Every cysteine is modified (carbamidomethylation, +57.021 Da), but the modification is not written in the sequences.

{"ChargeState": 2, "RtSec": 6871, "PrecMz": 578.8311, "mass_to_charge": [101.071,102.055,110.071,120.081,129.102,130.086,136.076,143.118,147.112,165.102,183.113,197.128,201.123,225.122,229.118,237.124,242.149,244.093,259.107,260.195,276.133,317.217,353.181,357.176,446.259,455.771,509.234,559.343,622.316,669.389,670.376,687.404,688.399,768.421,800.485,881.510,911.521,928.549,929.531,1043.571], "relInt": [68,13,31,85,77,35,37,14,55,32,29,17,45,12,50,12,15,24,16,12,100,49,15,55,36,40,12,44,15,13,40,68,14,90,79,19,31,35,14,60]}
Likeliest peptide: LDQLQLEGLK [very strong]
Mods: none; Calculated monoisotopic mass: 1155.6499 Da; Mass error: -2.0 ppm; Matched intensity: 63%; Bonds covered: 9 of 9; Organism: Homo sapiens; Observed mass: 1155.648 Da; Order not shown by the fragments: none
Explained peaks:
101.07 → immonium Q
102.06 → immonium E
129.10 → y1-18
130.09 → y1-17
147.11 → y1
201.12 → a2
229.12 → b2
242.15 → int QL
244.09 → int DQ
260.20 → y2
317.22 → y3
357.18 → b3
446.26 → y4
455.77 → y8-18^2
559.34 → y5
669.39 → y6-18
670.38 → y6-17
687.40 → y6
800.49 → y7
911.52 → y8-17
928.55 → y8
1043.57 → y9

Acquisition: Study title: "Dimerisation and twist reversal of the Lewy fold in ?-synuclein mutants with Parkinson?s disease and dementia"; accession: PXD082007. Sample species: Homo sapiens. Recorded for this sample: material: brain; extract: sarkosyl-insoluble fraction; method: label-free LC-MS/MS, Q Exactive Plus. Proteins were digested with trypsin. Fragmentation technique: HCD.